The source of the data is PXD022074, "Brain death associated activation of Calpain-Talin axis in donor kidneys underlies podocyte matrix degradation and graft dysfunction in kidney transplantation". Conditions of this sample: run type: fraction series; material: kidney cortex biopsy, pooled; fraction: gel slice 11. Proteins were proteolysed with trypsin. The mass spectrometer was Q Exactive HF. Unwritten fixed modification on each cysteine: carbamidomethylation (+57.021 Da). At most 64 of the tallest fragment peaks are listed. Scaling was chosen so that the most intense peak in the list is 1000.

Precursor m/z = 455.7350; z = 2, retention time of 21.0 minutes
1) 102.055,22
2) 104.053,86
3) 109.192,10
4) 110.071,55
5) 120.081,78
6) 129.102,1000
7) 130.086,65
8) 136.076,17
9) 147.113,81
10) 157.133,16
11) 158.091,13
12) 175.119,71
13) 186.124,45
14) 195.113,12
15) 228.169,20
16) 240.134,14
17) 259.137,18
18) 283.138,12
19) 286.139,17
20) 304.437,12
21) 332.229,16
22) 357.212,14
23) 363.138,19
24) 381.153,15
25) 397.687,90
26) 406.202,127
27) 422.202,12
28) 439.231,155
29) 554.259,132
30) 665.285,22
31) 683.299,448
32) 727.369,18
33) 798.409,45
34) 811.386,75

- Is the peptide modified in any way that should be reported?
  No, none to report.

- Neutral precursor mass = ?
  909.455 Da; that is (m/z − 1.00728) times 2.

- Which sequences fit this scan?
  VKEDYTR - 99%

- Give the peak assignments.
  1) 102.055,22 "immonium E"
2) 104.053,86 "none"
3) 109.192,10 "none"
4) 110.071,55 "none"
5) 120.081,78 "none"
6) 129.102,1000 "none"
7) 130.086,65 "none"
8) 136.076,17 "immonium Y"
9) 147.113,81 "none"
10) 157.133,16 "none"
11) 158.091,13 "y1-NH3"
12) 175.119,71 "y1"
13) 186.124,45 "none"
14) 195.113,12 "none"
15) 228.169,20 "b2"
16) 240.134,14 "none"
17) 259.137,18 "y2-NH3"
18) 283.138,12 "none"
19) 286.139,17 "none"
20) 304.437,12 "none"
21) 332.229,16 "none"
22) 357.212,14 "b3"
23) 363.138,19 "none"
24) 381.153,15 "none"
25) 397.687,90 "y6-NH3 2+"
26) 406.202,127 "y6 2+"
27) 422.202,12 "y3-NH3"
28) 439.231,155 "y3"
29) 554.259,132 "y4"
30) 665.285,22 "y5-H2O"
31) 683.299,448 "y5"
32) 727.369,18 "none"
33) 798.409,45 "none"
34) 811.386,75 "y6"

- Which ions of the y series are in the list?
  y1, y3, y4, y5 and y6.

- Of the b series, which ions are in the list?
  b2 and b3.

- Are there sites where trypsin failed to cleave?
  Missed cleavages: 1; C-terminal to K2.

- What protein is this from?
  Polypeptide N-acetylgalactosaminyltransferase 14 (GALNT14, Q96FL9), residues 216 to 222.